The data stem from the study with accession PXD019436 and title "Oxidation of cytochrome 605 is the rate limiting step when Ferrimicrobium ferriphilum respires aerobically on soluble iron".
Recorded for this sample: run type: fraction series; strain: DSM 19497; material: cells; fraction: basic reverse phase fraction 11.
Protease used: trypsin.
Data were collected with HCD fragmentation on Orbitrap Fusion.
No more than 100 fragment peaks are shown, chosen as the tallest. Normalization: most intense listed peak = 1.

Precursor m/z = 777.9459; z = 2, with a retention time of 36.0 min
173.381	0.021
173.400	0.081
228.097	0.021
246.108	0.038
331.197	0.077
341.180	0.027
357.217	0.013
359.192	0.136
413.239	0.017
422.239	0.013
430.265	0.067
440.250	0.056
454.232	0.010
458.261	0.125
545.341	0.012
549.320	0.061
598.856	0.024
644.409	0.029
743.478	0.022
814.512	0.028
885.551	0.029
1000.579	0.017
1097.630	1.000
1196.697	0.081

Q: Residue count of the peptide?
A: The peptide has 16 residues.

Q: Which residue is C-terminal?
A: It is arginine (R).

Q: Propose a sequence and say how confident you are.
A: TSGLVPDAAVVVATVR
Match probability: 0.99

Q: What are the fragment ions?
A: 545.341: y5, 644.409: y6 +V, 743.478: y7 +V, 814.512: y8 +A, 885.551: y9 +A, 1000.579: y10 +D, 1097.630: y11 +P, 549.320: y11^2+, 1196.697: y12 +V, 598.856: y12^2+, 246.108: b3 +TSG, 359.192: b4 +L, 458.261: b5 +V, 228.097: b3-H2O, 341.180: b4-H2O, 440.250: b5-H2O, 331.197: a4, 430.265: a5, 454.232: PDAAV internal

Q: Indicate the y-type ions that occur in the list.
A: y5, y6, y7, y8, y9, y10, y11 and y12.